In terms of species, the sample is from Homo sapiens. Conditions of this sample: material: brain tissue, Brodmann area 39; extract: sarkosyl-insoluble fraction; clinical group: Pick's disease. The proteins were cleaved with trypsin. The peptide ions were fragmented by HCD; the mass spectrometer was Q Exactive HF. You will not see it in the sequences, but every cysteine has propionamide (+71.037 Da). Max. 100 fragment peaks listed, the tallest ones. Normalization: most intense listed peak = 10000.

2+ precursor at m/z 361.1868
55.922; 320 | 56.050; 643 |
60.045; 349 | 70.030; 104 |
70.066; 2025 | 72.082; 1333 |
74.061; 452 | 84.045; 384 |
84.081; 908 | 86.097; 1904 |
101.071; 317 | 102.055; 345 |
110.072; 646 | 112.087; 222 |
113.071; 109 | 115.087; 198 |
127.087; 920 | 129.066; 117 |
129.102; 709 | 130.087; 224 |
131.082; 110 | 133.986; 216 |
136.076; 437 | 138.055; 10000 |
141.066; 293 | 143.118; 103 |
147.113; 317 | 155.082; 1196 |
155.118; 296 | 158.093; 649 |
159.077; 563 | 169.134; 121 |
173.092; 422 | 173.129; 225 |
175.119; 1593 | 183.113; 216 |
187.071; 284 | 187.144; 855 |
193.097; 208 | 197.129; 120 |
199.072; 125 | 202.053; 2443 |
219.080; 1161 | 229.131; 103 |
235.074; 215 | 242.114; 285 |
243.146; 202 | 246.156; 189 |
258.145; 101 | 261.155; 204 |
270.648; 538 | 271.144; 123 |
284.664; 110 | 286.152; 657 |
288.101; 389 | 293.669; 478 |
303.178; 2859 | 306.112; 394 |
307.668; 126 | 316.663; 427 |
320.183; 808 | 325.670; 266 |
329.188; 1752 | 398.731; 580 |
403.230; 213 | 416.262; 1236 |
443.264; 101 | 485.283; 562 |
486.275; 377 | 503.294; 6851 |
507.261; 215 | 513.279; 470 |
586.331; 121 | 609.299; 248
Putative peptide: AM(+15.99)SIGAR
Confidence: 0.99
Other contenders: nothing close
Mods: oxidation on M2; Chemical formula: C28H52N10O10S; Calculated monoisotopic mass: 720.3589 Da; Matched intensity: 43%; Bond coverage: 6 of 6; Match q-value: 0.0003; Species: Homo sapiens
What each peak is: 60.05 is Imm-S; 86.10 is Imm-L/I; 112.09 is Imm-R-17; 155.08 is b2-64; 158.09 is y1-17; 175.12 is y1; 219.08 is b2; 229.13 is y2-17; 242.11 is b3-64; 243.15 is y5-18^2; 246.16 is y2; 258.15 is internal-SIG; 286.15 is y3-17; 288.10 is b3-18; 293.67 is y6-64^2; 303.18 is y3; 306.11 is b3; 316.66 is y6-18^2; 325.67 is y6^2; 329.19 is precursor-64^2; 416.26 is y4; 485.28 is y5-18; 503.29 is y5; 586.33 is y6-64